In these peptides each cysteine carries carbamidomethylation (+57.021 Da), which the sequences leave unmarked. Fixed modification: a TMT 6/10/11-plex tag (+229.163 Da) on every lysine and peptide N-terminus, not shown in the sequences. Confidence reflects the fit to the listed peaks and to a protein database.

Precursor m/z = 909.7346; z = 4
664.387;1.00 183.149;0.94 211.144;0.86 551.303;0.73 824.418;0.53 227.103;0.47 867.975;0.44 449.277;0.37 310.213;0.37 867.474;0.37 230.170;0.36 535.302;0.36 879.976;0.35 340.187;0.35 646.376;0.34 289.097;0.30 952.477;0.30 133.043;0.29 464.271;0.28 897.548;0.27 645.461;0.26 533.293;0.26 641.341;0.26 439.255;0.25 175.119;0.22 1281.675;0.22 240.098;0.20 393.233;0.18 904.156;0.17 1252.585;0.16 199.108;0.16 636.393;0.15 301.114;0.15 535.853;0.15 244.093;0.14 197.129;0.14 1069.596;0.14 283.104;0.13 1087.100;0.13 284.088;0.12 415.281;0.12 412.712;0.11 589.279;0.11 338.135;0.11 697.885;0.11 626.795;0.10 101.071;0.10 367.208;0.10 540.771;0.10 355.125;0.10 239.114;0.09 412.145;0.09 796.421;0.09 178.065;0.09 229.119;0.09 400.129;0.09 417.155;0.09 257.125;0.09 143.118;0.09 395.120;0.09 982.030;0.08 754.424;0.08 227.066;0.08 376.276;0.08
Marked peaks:
101.071  Imm-Q
133.043  Imm-C(cam)
175.119  y1
183.149  internal PI-CO
197.129  internal VP
199.108  internal EP-CO
211.144  internal PI
227.103  internal EP
229.119  internal VE
230.170  cleaved tag
244.093  internal QN(+0.98)
257.125  internal QQ
289.097  internal CQ
301.114  internal QN(+0.98)G
310.213  internal IVP
340.187  internal PEI
393.233  b1
417.155  internal CQQ
439.255  internal PIVE
449.277  y5²⁺
464.271  b2
533.293  b3-H2O
535.302  y7²⁺
551.303  b3
636.393  a4
641.341  y9²⁺
645.461  y3
646.376  b4-H2O
664.387  b4
697.885  y10²⁺
754.424  y11²⁺
796.421  a5
824.418  b5
867.474  y13²⁺
867.975  y13²⁺ iso1
897.548  y5
952.477  b6
1069.596  y7
1252.585  b9
1281.675  y9
Possible identities:
  YASICQQN(+0.98)GIVPIVEPEILPDGDHDLKR, 0.95
Modified residues: deamidation on N8 | Monoisotopic mass: 3634.9071 Da | Mass error: +0.6 ppm | Bond coverage: 15 of 27 | Stretches of unproven order: Q7-G9, I10-E15, P16-E17, P20-D21, G22-D23, H24-D25, L26-K27

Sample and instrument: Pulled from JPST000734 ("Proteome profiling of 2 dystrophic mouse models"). Taxon: Mus musculus. Sample conditions: strain: C57BL/6 background; material: tibialis anterior muscle; health: mixed: healthy and Duchenne muscular dystrophy models; time: 16 weeks of age; multiplexed genotypes: wild type, mdx, mdx52 (3 mice each); fraction: IEF fraction 25. The proteins were cleaved with trypsin. Fragmentation: HCD; instrument: Q Exactive.